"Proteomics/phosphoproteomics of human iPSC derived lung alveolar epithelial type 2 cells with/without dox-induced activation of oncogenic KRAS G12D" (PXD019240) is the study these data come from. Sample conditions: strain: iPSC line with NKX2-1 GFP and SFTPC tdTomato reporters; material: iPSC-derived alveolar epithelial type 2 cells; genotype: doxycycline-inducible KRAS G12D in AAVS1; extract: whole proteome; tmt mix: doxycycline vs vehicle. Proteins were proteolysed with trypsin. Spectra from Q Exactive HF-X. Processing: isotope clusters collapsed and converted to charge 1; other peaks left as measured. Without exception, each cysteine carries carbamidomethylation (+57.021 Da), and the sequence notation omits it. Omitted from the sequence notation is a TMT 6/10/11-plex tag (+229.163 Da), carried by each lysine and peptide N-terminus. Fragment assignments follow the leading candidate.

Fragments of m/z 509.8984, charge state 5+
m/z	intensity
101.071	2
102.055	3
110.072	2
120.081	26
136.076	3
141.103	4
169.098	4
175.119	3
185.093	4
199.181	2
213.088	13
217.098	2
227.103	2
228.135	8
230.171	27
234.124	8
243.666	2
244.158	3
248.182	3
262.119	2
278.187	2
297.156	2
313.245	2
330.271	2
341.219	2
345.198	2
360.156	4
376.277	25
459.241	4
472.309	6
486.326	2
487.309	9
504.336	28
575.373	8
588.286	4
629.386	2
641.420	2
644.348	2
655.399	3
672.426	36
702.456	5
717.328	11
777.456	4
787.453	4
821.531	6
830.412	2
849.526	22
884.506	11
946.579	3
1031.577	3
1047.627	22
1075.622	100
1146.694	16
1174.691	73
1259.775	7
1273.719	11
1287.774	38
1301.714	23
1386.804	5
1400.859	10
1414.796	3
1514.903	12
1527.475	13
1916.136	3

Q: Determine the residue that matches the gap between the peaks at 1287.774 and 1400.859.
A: With a residue mass of 113.084, leucine or isoleucine (L/I) matches the gap of 113.085.

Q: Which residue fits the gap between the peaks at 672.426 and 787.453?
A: The gap equals 115.027 and corresponds to aspartate (D), which has a residue mass of 115.027.

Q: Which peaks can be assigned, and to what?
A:
m/z 101.071: Imm-Q
m/z 102.055: Imm-E
m/z 120.081: Imm-F
m/z 141.103: internal PA-CO
m/z 169.098: internal PA
m/z 185.093: internal PD-CO
m/z 213.088: internal PD
m/z 227.103: internal PE
m/z 228.135: internal IN
m/z 230.171: whole tag
m/z 234.124: internal NF-CO
m/z 244.158: y2-NH3++
m/z 262.119: internal NF
m/z 297.156: internal PAQ
m/z 341.219: internal IIN
m/z 345.198: b1+
m/z 360.156: internal FPD
m/z 376.277: y1+
m/z 486.326: y2-H2O+
m/z 487.309: y2-NH3+
m/z 504.336: y2+
m/z 575.373: y3+
m/z 655.399: y4-NH3+
m/z 672.426: y4+
m/z 702.456: b2+
m/z 787.453: y5+
m/z 821.531: a3+
m/z 849.526: b3+
m/z 884.506: y6+
m/z 946.579: b4+
m/z 1031.577: y7+
m/z 1047.627: a5+
m/z 1075.622: b5+
m/z 1146.694: a6+
m/z 1174.691: b6+
m/z 1259.775: a7+
m/z 1287.774: b7+
m/z 1400.859: b8+
m/z 1514.903: b9+

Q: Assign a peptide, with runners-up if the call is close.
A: DKFPEVIINFPDPAQK 99%